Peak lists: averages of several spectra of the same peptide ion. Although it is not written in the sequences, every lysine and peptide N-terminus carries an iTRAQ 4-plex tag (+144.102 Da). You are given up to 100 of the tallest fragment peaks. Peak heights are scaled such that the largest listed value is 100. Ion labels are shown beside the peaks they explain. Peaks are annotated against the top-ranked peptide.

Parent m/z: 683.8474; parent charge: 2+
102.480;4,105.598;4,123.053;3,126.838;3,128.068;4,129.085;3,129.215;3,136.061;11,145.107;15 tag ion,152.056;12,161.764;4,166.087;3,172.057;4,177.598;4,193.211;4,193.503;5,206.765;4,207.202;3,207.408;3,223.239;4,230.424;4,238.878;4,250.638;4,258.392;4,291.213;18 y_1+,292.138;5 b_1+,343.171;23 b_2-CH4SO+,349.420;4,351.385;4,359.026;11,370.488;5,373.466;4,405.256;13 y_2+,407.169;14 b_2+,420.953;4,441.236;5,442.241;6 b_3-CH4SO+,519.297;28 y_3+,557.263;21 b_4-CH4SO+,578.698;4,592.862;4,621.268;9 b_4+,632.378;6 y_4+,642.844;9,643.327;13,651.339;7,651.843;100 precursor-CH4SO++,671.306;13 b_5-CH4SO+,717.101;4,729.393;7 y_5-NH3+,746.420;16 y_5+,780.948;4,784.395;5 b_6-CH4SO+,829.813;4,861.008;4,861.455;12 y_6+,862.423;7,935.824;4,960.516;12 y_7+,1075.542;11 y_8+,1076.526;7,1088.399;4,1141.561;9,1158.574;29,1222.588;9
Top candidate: M[Oxidation]DVDNINNK, probability 99%
Share of listed intensity explained: 56%; Residues whose order the peaks leave open: none

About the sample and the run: The sample comes from Plasmodium falciparum. MS/MS fragmentation: HCD.